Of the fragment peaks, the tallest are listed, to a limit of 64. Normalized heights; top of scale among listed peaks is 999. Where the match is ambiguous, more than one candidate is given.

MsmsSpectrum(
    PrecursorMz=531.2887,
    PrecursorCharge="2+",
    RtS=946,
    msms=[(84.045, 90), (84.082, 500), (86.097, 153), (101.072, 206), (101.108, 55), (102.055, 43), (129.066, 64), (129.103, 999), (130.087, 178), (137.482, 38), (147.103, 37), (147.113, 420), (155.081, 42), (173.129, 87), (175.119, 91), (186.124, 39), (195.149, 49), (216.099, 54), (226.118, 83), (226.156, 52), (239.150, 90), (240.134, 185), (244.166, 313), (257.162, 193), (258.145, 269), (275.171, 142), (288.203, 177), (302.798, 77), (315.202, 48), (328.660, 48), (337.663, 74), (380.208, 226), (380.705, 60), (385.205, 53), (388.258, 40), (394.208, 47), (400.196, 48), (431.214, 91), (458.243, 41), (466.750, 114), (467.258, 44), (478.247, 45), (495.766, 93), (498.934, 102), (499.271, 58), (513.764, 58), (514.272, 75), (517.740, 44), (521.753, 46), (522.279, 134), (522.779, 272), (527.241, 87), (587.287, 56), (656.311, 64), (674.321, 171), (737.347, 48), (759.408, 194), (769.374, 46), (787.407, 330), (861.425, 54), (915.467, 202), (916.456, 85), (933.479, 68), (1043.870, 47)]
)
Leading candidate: AGSSRQSIQK, 99%
Modified residues: none; Elemental formula: C42H76N16O16; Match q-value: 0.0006; Precursor neutral mass: 1060.563 Da; Order not fixed by the main ion series: S4-Q6
Annotation: [(84.045, "imm Q-NH3"), (84.082, "imm K-NH3"), (86.097, "imm L/I"), (101.072, "a2+"), (101.108, "imm K"), (129.066, "b2+"), (129.103, "y1-H2O+"), (130.087, "y1-NH3+"), (147.113, "y1+"), (216.099, "b3+"), (257.162, "y2-H2O+"), (258.145, "y2-NH3+"), (275.171, "y2+"), (328.660, "b7-H2O++"), (337.663, "b7++"), (385.205, "b8-H2O++"), (388.258, "y3+"), (394.208, "b8++"), (458.243, "b9++"), (467.258, "y8++"), (495.766, "y9++"), (522.279, "prec-H2O++"), (522.779, "prec-NH3++"), (587.287, "b6+"), (656.311, "b7-H2O+"), (674.321, "b7+"), (759.408, "a8+"), (787.407, "b8+"), (915.467, "b9+")]

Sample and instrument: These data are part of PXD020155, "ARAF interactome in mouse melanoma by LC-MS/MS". The sample was obtained from Mus musculus. The peptides result from digestion with trypsin. These are HCD spectra acquired on Q Exactive HF-X.